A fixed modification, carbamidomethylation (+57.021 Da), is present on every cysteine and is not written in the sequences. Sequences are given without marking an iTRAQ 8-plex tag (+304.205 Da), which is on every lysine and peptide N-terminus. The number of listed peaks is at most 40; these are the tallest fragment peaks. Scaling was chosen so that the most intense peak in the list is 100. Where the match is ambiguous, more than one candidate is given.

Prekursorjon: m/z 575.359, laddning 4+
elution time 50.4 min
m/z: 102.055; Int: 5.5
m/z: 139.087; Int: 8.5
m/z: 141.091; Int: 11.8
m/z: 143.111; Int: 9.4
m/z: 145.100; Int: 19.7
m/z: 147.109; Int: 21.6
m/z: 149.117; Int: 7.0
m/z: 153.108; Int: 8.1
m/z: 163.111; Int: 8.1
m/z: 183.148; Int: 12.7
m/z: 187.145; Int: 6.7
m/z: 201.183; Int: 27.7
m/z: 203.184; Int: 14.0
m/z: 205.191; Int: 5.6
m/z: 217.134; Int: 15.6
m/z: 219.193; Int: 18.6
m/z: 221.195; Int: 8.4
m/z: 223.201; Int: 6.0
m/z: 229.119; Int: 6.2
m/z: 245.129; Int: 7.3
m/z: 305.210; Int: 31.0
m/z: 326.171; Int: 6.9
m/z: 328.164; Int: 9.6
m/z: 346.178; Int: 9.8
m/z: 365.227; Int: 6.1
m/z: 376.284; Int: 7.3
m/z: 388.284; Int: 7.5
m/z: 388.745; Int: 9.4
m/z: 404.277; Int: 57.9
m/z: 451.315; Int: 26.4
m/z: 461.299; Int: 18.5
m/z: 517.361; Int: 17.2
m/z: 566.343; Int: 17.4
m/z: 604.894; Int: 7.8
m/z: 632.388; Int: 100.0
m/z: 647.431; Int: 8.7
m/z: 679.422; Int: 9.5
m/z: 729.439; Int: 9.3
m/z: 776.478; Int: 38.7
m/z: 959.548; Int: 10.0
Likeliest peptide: VLDPFTIKPLDK
Assignment confidence: near certain, 99%
Modifications: only the fixed ones | Calculated mass: 2297.4127 Da | Matched intensity: 61% | Backbone bonds with an ion: 9 of 11 | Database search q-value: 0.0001 | Neutral mass: 2297.407 Da | Stretches of unproven order: F5-I7
Ions assigned: 217.13: int PF-CO | 229.12: int LD | 245.13: int PF | 305.21: whole tag | 326.17: int LDP | 376.28: a(1) | 388.75: y(4)++ | 404.28: b(1) | 451.32: y(1) | 517.36: b(2) | 566.34: y(2) | 604.89: y(5)++ | 632.39: b(3) | 647.43: int TIK | 679.42: y(3) | 729.44: b(4) | 776.48: y(4) | 959.55: b(6)-H2O

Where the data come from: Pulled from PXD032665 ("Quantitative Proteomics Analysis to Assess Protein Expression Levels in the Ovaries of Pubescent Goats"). Sample origin: Capra hircus. Experimental condition: strain: Anhui white goat; material: ovary; itraq mix: prepubertal and pubertal ovaries. enzyme=trypsin. Measured on Q Exactive HF.